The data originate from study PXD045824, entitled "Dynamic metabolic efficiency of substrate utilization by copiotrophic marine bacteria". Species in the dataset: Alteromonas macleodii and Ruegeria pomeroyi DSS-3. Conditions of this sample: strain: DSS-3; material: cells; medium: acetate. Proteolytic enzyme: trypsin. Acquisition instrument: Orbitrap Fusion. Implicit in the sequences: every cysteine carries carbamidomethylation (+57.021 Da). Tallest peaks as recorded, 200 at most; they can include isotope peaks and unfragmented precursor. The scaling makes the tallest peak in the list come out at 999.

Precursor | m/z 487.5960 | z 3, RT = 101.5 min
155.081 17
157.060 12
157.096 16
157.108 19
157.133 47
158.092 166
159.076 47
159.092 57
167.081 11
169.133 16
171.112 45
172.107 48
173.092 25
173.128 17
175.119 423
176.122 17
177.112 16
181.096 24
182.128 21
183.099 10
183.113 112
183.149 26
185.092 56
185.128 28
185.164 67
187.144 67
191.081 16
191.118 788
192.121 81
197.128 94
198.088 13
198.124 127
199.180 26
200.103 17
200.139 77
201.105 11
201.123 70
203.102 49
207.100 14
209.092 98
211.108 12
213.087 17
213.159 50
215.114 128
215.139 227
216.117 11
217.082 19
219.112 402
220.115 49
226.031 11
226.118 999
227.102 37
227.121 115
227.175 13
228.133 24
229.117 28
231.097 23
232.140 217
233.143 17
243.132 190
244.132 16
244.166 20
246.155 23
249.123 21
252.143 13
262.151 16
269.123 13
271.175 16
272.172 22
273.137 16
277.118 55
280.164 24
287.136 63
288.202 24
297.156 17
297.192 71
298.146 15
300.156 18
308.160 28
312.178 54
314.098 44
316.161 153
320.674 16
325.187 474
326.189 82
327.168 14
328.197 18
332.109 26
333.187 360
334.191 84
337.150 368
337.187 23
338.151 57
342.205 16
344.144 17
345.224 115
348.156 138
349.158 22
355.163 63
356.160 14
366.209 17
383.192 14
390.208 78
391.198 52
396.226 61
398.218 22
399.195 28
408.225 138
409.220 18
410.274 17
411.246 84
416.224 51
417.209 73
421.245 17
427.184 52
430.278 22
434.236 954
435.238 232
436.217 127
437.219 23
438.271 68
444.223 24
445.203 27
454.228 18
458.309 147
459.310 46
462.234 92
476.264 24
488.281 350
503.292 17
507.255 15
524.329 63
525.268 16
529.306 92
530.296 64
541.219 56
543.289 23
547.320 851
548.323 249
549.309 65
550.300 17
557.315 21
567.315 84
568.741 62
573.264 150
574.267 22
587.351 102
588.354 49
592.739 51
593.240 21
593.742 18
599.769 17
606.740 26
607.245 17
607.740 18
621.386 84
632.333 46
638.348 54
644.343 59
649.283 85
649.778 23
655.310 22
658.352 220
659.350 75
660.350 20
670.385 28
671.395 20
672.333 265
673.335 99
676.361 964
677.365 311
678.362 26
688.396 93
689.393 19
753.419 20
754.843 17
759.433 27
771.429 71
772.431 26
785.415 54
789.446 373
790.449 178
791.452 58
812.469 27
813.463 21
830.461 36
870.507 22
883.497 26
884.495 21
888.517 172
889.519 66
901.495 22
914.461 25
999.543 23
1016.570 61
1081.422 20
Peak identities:
- 175.12: y1
- 232.14: y2
- 333.19: y3
- 434.24: y4
- 547.32: y5
- 676.36: y6
- 789.45: y7
- 888.52: y8
- 1016.57: y9
- 557.32: y10^2+
- 219.11: b2
- 348.16: b3
- 445.20: b4
- 573.26: b5
- 672.33: b6
- 785.42: b7
- 914.46: b8
- 157.11: y1-18
- 158.09: y1-17
- 215.11: y2-17
- 316.16: y3-17
- 416.22: y4-18
- 417.21: y4-17
- 529.31: y5-18
- 530.30: y5-17
- 658.35: y6-18
- 771.43: y7-18
- 870.51: y8-18
- 999.54: y9-17
- 655.31: b6-17
- 191.12: a2
- 644.34: a6
- 159.08: int TG
- 185.09: int TT-18
- 185.16: int VL-28
- 187.14: int LT-28
- 197.13: int LT-18
- 198.12: int PQ-28
- 200.14: int QV-28
- 203.10: int TT
- 209.09: int EP-18
- 213.16: int VL
- 215.14: int LT
- 226.12: int PQ
- 227.10: int EP
- 228.13: int QV
- 243.13: int LE
- 249.12: int FE-28
- 277.12: int FE
- 325.19: int PQV
- 337.15: int EPQ-18
- 342.21: int VLE
- 355.16: int EPQ
- 438.27: int PQVL
- 454.23: int EPQV
- 567.32: int PQVLE
- 176.12: y1 13C
- 192.12: a2 13C
- 216.12: y2-17 13C
- 220.12: b2 13C
- 227.12: int PQ 13C
- 233.14: y2 13C
- 326.19: int PQV 13C
- 334.19: y3 13C
- 338.15: int EPQ-18 13C
- 349.16: b3 13C
- 435.24: y4 13C
- 548.32: y5 13C
- 574.27: b5 13C
- 659.35: y6-18 13C
- 660.35: y6-18 13C2
- 673.34: b6 13C
- 677.37: y6 13C
- 678.36: y6 13C2
- 772.43: y7-18 13C
- 790.45: y7 13C
- 791.45: y7 13C2
- 889.52: y8 13C
Candidate sequences: {"AFEPQVLELTTGR": 0.99}
Mods: none
Chemical formula: C65H105N17O21
Matched intensity: 74%
Cleavages seen: 11 of 12
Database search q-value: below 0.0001
Protein match: Na(+)-translocating NADH-quinone reductase subunit C (nqrC, Q5LLI9)
Species: Ruegeria pomeroyi
Residues the ladder does not order: A1-F2